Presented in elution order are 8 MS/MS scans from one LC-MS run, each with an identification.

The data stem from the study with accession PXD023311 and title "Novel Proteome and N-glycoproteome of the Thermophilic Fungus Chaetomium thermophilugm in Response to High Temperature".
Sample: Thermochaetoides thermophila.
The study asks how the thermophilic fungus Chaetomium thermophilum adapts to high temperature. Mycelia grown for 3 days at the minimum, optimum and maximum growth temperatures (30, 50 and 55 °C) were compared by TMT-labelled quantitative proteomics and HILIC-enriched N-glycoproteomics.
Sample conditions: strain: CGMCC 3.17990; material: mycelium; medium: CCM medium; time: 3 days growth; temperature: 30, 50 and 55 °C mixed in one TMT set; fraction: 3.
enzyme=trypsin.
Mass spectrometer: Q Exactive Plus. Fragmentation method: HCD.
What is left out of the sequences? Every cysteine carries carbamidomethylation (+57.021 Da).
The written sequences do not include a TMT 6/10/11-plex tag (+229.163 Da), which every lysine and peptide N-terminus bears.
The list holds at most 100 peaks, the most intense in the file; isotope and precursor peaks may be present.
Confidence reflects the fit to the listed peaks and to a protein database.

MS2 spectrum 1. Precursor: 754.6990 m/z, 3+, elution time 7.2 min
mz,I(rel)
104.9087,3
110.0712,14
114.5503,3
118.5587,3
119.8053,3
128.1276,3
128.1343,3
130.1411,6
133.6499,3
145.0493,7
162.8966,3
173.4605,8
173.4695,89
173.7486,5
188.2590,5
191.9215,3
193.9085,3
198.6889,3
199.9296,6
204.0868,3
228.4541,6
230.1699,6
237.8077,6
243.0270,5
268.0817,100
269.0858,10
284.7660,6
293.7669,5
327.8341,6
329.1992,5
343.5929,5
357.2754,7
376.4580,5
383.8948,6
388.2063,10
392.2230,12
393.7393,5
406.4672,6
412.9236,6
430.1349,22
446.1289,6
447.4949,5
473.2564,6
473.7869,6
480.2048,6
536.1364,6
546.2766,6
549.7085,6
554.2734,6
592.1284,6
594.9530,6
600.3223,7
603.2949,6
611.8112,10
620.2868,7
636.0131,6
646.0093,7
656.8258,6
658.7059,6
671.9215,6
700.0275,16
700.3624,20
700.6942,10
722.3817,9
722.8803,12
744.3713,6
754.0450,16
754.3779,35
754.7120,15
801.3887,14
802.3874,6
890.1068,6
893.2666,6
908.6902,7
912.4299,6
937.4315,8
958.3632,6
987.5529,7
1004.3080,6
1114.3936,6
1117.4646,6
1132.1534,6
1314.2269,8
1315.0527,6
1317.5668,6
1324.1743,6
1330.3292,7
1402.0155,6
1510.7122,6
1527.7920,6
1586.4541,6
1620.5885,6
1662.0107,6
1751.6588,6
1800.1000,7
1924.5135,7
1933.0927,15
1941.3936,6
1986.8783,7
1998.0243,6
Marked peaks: 744.3713 -> y7, 801.3887 -> y8, 388.2063 -> b5^2, 546.2766 -> b8^2, 603.2949 -> b9^2, 912.4299 -> y9-17, 110.0712 -> immonium H, 230.1699 -> intact tag, 128.1276 -> reporter ion, 128.1343 -> reporter ion, 130.1411 -> reporter ion, 802.3874 -> y8 13C
Leading candidate: HPSHSSTQNQQGPDQAASR - very likely, 90%

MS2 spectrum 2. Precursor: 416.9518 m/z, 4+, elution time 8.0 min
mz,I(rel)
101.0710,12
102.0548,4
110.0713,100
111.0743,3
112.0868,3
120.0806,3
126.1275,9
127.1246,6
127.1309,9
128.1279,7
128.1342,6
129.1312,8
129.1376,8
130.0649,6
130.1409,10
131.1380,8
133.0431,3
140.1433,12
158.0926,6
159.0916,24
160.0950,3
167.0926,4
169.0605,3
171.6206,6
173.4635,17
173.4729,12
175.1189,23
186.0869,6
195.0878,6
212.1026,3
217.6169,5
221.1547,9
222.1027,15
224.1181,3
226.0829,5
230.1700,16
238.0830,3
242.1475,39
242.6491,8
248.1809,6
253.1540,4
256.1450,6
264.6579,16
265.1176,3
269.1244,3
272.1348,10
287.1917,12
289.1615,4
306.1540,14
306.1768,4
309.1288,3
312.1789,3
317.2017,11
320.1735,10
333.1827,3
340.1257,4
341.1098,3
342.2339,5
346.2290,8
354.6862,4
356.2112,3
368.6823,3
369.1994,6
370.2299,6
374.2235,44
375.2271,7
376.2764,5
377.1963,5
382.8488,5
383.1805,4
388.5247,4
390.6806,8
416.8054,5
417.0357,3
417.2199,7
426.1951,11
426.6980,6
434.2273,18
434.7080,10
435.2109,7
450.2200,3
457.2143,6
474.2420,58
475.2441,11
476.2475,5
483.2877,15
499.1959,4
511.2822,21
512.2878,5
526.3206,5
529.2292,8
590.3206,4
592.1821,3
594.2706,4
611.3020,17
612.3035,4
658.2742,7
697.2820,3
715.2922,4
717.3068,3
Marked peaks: 175.1189 -> y1, 289.1615 -> y2, 474.2420 -> y4, 611.3020 -> y5, 306.1540 -> y5^2, 317.2017 -> b1, 374.2235 -> b2, 511.2822 -> b3, 256.1450 -> b3^2, 320.1735 -> b4^2, 377.1963 -> b5^2, 434.7080 -> b6^2, 158.0926 -> y1-17, 272.1348 -> y2-17, 457.2143 -> y4-17, 594.2706 -> y5-17, 390.6806 -> y6-17^2, 356.2112 -> b2-18, 368.6823 -> b5-17^2, 426.1951 -> b6-17^2, 346.2290 -> a2, 483.2877 -> a3, 167.0926 -> internal-GH-28, 186.0869 -> internal-GQ, 195.0878 -> internal-GH, 101.0710 -> immonium Q, 110.0713 -> immonium H, 112.0868 -> immonium R-17, 159.0916 -> immonium W, 230.1700 -> intact tag, 126.1275 -> reporter ion, 127.1246 -> reporter ion, 127.1309 -> reporter ion, 128.1279 -> reporter ion, 128.1342 -> reporter ion, 129.1312 -> reporter ion, 129.1376 -> reporter ion, 130.1409 -> reporter ion, 131.1380 -> reporter ion, 111.0743 -> immonium H 13C, 160.0950 -> immonium W 13C, 375.2271 -> b2 13C, 426.6980 -> b6-17^2 13C, 435.2109 -> b6^2 13C, 475.2441 -> y4 13C, 476.2475 -> y4 13C2, 512.2878 -> b3 13C, 612.3035 -> y5 13C
Leading candidate: SGHQNDWHGQNR - near certain, 99%

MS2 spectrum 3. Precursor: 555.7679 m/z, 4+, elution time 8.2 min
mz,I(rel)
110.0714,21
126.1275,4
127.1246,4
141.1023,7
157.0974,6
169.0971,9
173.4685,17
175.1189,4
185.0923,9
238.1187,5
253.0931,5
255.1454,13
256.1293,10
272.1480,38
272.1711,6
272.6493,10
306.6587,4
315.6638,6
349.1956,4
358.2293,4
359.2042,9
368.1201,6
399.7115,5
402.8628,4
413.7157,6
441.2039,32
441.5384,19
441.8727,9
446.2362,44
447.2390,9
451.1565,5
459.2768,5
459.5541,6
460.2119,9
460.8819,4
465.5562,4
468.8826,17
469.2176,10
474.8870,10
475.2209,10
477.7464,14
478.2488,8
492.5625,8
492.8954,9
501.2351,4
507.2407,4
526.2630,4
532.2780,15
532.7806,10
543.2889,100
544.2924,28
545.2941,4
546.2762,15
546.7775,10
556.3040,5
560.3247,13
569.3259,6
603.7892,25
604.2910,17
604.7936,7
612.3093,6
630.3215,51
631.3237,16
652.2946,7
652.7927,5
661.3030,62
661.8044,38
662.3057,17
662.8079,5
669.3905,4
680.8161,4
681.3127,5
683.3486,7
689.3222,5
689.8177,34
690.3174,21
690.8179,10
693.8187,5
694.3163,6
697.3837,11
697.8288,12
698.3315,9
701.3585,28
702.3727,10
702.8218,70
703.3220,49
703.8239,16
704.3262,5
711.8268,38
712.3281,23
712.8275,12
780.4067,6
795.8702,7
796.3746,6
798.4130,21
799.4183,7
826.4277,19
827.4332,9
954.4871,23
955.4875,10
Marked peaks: 175.1189 -> y1, 272.1711 -> y2, 359.2042 -> y3, 446.2362 -> y4, 543.2889 -> y5, 272.1480 -> y5^2, 630.3215 -> y6, 315.6638 -> y6^2, 701.3585 -> y7, 798.4130 -> y8, 399.7115 -> y8^2, 358.2293 -> b1, 459.2768 -> b2, 560.3247 -> b3, 697.3837 -> b4, 349.1956 -> b4^2, 826.4277 -> b5, 413.7157 -> b5^2, 954.4871 -> b6, 477.7464 -> b6^2, 546.2762 -> b7^2, 603.7892 -> b8^2, 402.8628 -> b8^3, 661.3030 -> b9^2, 441.2039 -> b9^3, 711.8268 -> b10^2, 474.8870 -> b10^3, 507.2407 -> b11^3, 795.8702 -> b12^2, 255.1454 -> y2-17, 526.2630 -> y5-17, 612.3093 -> y6-18, 306.6587 -> y6-18^2, 683.3486 -> y7-18, 780.4067 -> y8-18, 652.2946 -> b9-18^2, 702.8218 -> b10-18^2, 669.3905 -> a4, 141.1023 -> internal-PA-28, 157.0974 -> internal-SP-28, 169.0971 -> internal-PA, 185.0923 -> internal-SP, 238.1187 -> internal-PAS-18, 253.0931 -> internal-HD, 256.1293 -> internal-PAS, 368.1201 -> internal-HDD, 110.0714 -> immonium H, 126.1275 -> reporter ion, 127.1246 -> reporter ion, 272.6493 -> y5^2 13C, 441.5384 -> b9^3 13C, 441.8727 -> b9^3 13C2, 447.2390 -> y4 13C, 475.2209 -> b10^3 13C, 478.2488 -> b6^2 13C, 544.2924 -> y5 13C, 545.2941 -> y5 13C2, 546.7775 -> b7^2 13C, 604.2910 -> b8^2 13C, 604.7936 -> b8^2 13C2, 631.3237 -> y6 13C, 652.7927 -> b9-18^2 13C, 661.8044 -> b9^2 13C, 662.3057 -> b9^2 13C2, 662.8079 -> b9^2 13C3, 703.3220 -> b10-18^2 13C, 703.8239 -> b10-18^2 13C2, 704.3262 -> b10-18^2 13C3, 712.3281 -> b10^2 13C, 712.8275 -> b10^2 13C2, 796.3746 -> b12^2 13C, 799.4183 -> y8 13C, 827.4332 -> b5 13C, 955.4875 -> b6 13C
Leading candidate: QTTHEQHDDTPASPSSPR - near certain, 99%

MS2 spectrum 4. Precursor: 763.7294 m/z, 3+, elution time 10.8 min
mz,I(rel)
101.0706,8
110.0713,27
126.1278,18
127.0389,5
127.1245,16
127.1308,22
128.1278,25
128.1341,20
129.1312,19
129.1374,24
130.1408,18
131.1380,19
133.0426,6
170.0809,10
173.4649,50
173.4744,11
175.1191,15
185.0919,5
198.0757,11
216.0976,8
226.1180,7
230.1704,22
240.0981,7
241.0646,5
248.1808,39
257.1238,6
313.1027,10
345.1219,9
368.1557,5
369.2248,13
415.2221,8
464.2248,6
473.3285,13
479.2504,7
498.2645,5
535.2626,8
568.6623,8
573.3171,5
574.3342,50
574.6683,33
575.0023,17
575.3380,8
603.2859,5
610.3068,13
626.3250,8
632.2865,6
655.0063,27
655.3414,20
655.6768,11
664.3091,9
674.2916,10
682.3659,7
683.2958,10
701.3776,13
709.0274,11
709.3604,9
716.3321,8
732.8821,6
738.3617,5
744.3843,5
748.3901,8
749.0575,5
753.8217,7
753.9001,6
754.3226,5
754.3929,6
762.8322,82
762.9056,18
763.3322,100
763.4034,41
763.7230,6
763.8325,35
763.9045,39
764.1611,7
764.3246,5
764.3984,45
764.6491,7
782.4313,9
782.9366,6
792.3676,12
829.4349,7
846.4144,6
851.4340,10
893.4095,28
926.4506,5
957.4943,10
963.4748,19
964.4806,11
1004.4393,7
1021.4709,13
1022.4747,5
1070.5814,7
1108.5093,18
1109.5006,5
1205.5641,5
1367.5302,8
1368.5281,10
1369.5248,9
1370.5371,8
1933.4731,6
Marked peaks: 175.1191 -> y1, 610.3068 -> y5, 738.3617 -> y6, 963.4748 -> y8, 573.3171 -> b3, 701.3776 -> b4, 829.4349 -> b5, 957.4943 -> b6, 1070.5814 -> b7, 763.7230 -> parent^3, 101.0706 -> immonium Q, 110.0713 -> immonium H, 230.1704 -> intact tag, 126.1278 -> reporter ion, 127.1245 -> reporter ion, 127.1308 -> reporter ion, 128.1278 -> reporter ion, 128.1341 -> reporter ion, 129.1312 -> reporter ion, 129.1374 -> reporter ion, 130.1408 -> reporter ion, 131.1380 -> reporter ion, 964.4806 -> y8 13C
Leading candidate: SQQQQQLQQPQQPSHNR - near certain, 99%

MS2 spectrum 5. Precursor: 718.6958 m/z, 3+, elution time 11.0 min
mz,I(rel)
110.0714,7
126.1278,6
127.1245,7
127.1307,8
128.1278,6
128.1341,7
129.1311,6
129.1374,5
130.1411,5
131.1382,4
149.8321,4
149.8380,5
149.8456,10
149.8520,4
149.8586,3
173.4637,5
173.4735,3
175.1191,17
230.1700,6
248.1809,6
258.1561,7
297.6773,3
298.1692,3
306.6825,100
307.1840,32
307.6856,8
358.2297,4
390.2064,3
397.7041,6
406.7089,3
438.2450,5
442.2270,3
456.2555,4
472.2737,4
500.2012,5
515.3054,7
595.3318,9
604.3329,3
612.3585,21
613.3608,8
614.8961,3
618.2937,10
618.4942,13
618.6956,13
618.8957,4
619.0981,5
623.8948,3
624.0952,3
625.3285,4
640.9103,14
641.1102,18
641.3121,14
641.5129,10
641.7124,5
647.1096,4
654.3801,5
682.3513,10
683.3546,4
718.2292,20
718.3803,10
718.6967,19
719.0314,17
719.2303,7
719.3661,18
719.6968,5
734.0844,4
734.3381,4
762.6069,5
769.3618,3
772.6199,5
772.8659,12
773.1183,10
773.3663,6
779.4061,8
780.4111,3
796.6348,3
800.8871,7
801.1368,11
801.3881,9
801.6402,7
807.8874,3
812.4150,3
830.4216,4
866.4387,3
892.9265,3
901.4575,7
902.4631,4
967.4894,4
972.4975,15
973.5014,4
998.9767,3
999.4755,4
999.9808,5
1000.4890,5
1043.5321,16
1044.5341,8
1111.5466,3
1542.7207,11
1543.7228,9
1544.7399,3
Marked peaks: 175.1191 -> y1, 515.3054 -> y4, 258.1561 -> y4^2, 612.3585 -> y5, 306.6825 -> y5^2, 1111.5466 -> y10, 358.2297 -> b1, 472.2737 -> b3, 830.4216 -> b7, 901.4575 -> b8, 972.4975 -> b9, 1043.5321 -> b10, 1542.7207 -> b15, 595.3318 -> y5-17, 297.6773 -> y5-18^2, 298.1692 -> y5-17^2, 812.4150 -> b7-18, 718.6967 -> parent^3, 438.2450 -> internal-PPSR, 500.2012 -> internal-PETGD, 230.1700 -> intact tag, 126.1278 -> reporter ion, 127.1245 -> reporter ion, 127.1307 -> reporter ion, 128.1278 -> reporter ion, 128.1341 -> reporter ion, 129.1311 -> reporter ion, 129.1374 -> reporter ion, 130.1411 -> reporter ion, 131.1382 -> reporter ion, 307.1840 -> y5^2 13C, 307.6856 -> y5^2 13C2, 613.3608 -> y5 13C, 719.0314 -> parent^3 13C, 719.3661 -> parent^3 13C2, 719.6968 -> parent^3 13C3, 902.4631 -> b8 13C, 973.5014 -> b9 13C, 1044.5341 -> b10 13C, 1543.7228 -> b15 13C
Leading candidate: QGGPSSSAAAPETGDPPSRR - near certain, 99%

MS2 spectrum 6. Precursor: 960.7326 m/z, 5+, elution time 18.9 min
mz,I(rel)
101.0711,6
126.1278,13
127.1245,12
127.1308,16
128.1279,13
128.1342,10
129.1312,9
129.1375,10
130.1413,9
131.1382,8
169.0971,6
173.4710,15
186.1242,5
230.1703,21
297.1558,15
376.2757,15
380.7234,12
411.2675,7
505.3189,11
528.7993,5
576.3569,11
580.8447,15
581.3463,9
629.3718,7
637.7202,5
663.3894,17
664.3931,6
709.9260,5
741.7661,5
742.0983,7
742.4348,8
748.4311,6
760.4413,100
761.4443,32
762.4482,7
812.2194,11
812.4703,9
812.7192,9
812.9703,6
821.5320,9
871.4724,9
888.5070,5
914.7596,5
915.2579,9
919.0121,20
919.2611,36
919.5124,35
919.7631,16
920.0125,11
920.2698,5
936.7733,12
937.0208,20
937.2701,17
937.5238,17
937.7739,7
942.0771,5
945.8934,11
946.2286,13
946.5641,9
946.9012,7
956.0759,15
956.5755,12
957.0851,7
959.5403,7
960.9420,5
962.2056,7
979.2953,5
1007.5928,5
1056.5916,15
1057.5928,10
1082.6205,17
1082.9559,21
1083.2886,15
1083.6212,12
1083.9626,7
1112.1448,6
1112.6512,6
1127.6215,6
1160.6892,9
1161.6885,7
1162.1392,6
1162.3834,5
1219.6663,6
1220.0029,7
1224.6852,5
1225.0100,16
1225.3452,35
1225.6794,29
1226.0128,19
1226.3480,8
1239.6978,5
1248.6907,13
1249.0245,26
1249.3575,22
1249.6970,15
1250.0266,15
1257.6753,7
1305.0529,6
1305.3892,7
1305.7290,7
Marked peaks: 376.2757 -> y1, 505.3189 -> y2, 576.3569 -> y3, 663.3894 -> y4, 760.4413 -> y5, 380.7234 -> y5^2, 888.5070 -> y6, 1056.5916 -> y8, 528.7993 -> y8^2, 1127.6215 -> y9, 821.5320 -> b3, 411.2675 -> b3^2, 1160.6892 -> b6, 580.8447 -> b6^2, 629.3718 -> b7^2, 956.0759 -> b11^2, 637.7202 -> b11^3, 1112.1448 -> b14^2, 741.7661 -> b14^3, 1239.6978 -> b17^2, 945.8934 -> b18^3, 1082.6205 -> b22^3, 1225.0100 -> b26^3, 1248.6907 -> b27^3, 871.4724 -> y6-17, 169.0971 -> internal-PA, 297.1558 -> internal-PAQ, 101.0711 -> immonium Q, 230.1703 -> intact tag, 126.1278 -> reporter ion, 127.1245 -> reporter ion, 127.1308 -> reporter ion, 128.1279 -> reporter ion, 128.1342 -> reporter ion, 129.1312 -> reporter ion, 129.1375 -> reporter ion, 130.1413 -> reporter ion, 131.1382 -> reporter ion, 581.3463 -> b6^2 13C, 664.3931 -> y4 13C, 742.0983 -> b14^3 13C, 742.4348 -> b14^3 13C2, 761.4443 -> y5 13C, 762.4482 -> y5 13C2, 946.2286 -> b18^3 13C, 946.5641 -> b18^3 13C2, 946.9012 -> b18^3 13C3, 956.5755 -> b11^2 13C, 957.0851 -> b11^2 13C2, 1057.5928 -> y8 13C, 1082.9559 -> b22^3 13C, 1083.2886 -> b22^3 13C2, 1083.6212 -> b22^3 13C3, 1112.6512 -> b14^2 13C, 1161.6885 -> b6 13C, 1225.3452 -> b26^3 13C, 1225.6794 -> b26^3 13C2, 1226.0128 -> b26^3 13C3, 1249.0245 -> b27^3 13C, 1249.3575 -> b27^3 13C2, 1249.6970 -> b27^3 13C3
Leading candidate: FSKPQNPPAQKPSQPASKPSPEPSQDAPAQPSAEK - near certain, 99%

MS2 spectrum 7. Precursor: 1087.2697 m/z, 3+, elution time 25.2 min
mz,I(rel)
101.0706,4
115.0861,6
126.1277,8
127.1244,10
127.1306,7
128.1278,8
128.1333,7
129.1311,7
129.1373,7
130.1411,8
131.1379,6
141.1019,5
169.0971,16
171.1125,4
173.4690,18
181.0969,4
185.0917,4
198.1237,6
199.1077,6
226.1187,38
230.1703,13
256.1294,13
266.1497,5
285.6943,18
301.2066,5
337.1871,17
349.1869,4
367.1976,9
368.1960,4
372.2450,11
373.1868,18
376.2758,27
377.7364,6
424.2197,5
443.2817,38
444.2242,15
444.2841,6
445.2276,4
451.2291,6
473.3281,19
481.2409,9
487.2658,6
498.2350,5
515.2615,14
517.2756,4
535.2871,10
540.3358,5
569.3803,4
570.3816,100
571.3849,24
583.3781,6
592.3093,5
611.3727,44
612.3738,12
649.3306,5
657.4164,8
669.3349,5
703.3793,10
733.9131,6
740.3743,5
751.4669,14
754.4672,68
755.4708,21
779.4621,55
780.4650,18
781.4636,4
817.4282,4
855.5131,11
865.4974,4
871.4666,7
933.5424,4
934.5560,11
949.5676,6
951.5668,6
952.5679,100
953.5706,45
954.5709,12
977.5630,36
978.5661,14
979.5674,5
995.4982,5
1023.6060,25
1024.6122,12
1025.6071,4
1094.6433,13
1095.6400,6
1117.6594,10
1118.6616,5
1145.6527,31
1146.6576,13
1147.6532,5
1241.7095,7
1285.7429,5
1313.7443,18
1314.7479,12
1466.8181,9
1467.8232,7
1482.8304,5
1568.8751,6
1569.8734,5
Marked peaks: 376.2758 -> y1, 473.3281 -> y2, 570.3816 -> y3, 285.6943 -> y3^2, 657.4164 -> y4, 754.4672 -> y5, 377.7364 -> y5^2, 855.5131 -> y6, 952.5679 -> y7, 1023.6060 -> y8, 1094.6433 -> y9, 1241.7095 -> y10, 1466.8181 -> y12, 733.9131 -> y12^2, 301.2066 -> b1, 372.2450 -> b2, 443.2817 -> b3, 540.3358 -> b4, 611.3727 -> b5, 779.4621 -> b7, 977.5630 -> b9, 1145.6527 -> b11, 1313.7443 -> b13, 1568.8751 -> b16, 934.5560 -> y7-18, 583.3781 -> a5, 751.4669 -> a7, 949.5676 -> a9, 1117.6594 -> a11, 1285.7429 -> a13, 141.1019 -> internal-AP-28, 169.0971 -> internal-AP, 171.1125 -> internal-PT-28, 181.0969 -> internal-PT-18, 185.0917 -> internal-SP, 198.1237 -> internal-PQ-28, 199.1077 -> internal-PT, 226.1187 -> internal-PQ, 256.1294 -> internal-PAS, 266.1497 -> internal-PAP, 337.1871 -> internal-APAP, 367.1976 -> internal-PAPT, 373.1868 -> internal-PQF, 424.2197 -> internal-PAPAS, 444.2242 -> internal-PQFA, 451.2291 -> internal-PQPQ, 481.2409 -> internal-PASPQ, 515.2615 -> internal-PQFAA, 535.2871 -> internal-PAPAPT, 669.3349 -> internal-PQPQFA, 101.0706 -> immonium Q, 230.1703 -> intact tag, 126.1277 -> reporter ion, 127.1244 -> reporter ion, 127.1306 -> reporter ion, 128.1278 -> reporter ion, 128.1333 -> reporter ion, 129.1311 -> reporter ion, 129.1373 -> reporter ion, 130.1411 -> reporter ion, 131.1379 -> reporter ion, 444.2841 -> b3 13C, 445.2276 -> internal-PQFA 13C, 571.3849 -> y3 13C, 612.3738 -> b5 13C, 755.4708 -> y5 13C, 780.4650 -> b7 13C, 781.4636 -> b7 13C2, 953.5706 -> y7 13C, 954.5709 -> y7 13C2, 978.5661 -> b9 13C, 979.5674 -> b9 13C2, 1024.6122 -> y8 13C, 1025.6071 -> y8 13C2, 1095.6400 -> y9 13C, 1118.6616 -> a11 13C, 1146.6576 -> b11 13C, 1147.6532 -> b11 13C2, 1314.7479 -> b13 13C, 1467.8232 -> y12 13C, 1569.8734 -> b16 13C
Leading candidate: AAAPAPAPTPAPAPASPQPQFAAPTPSPPK - near certain, 99%

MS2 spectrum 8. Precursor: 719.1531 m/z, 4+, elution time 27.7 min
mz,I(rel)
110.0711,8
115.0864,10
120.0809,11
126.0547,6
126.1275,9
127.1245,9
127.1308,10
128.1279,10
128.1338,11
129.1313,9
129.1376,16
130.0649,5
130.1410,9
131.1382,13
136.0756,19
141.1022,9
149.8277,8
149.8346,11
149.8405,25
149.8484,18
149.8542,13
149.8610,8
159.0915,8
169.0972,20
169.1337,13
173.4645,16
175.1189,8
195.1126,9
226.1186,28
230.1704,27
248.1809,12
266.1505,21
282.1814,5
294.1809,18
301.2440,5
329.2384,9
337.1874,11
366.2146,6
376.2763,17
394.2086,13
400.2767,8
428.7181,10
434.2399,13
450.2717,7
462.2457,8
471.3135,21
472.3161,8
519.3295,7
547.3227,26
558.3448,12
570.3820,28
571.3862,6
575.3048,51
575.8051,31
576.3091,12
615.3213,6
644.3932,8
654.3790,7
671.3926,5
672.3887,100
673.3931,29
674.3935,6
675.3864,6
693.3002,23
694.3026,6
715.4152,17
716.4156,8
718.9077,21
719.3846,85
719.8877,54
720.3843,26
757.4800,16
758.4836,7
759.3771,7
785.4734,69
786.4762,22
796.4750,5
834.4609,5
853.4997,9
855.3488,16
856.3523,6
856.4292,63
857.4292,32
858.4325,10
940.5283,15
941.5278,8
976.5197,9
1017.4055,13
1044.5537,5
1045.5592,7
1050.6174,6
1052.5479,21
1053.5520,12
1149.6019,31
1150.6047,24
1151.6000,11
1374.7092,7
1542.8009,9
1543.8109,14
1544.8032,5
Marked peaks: 175.1189 -> y1, 615.3213 -> y5, 759.3771 -> y7, 856.4292 -> y8, 428.7181 -> y8^2, 1052.5479 -> y10, 1149.6019 -> y11, 575.3048 -> y11^2, 1374.7092 -> y13, 1542.8009 -> y15, 329.2384 -> b1, 400.2767 -> b2, 471.3135 -> b3, 558.3448 -> b4, 672.3887 -> b5, 785.4734 -> b6, 1050.6174 -> b9, 654.3790 -> b5-18, 301.2440 -> a1, 644.3932 -> a5, 757.4800 -> a6, 266.1505 -> internal-PPA, 282.1814 -> internal-PAI, 294.1809 -> internal-PPV, 337.1874 -> internal-PAPA, 394.2086 -> internal-PAPQ, 434.2399 -> internal-PPAPA, 450.2717 -> internal-PAPAI, 547.3227 -> internal-PPAPAI, 230.1704 -> intact tag, 126.1275 -> reporter ion, 127.1245 -> reporter ion, 127.1308 -> reporter ion, 128.1279 -> reporter ion, 128.1338 -> reporter ion, 129.1313 -> reporter ion, 129.1376 -> reporter ion, 130.1410 -> reporter ion, 131.1382 -> reporter ion, 472.3161 -> b3 13C, 575.8051 -> y11^2 13C, 576.3091 -> y11^2 13C2, 673.3931 -> b5 13C, 674.3935 -> b5 13C2, 758.4836 -> a6 13C, 786.4762 -> b6 13C, 857.4292 -> y8 13C, 858.4325 -> y8 13C2, 1053.5520 -> y10 13C, 1150.6047 -> y11 13C, 1151.6000 -> y11 13C2, 1543.8109 -> y15 13C, 1544.8032 -> y15 13C2
Leading candidate: VAASNIPPAPAIPAPQPPVPGSPSQQR - near certain, 99%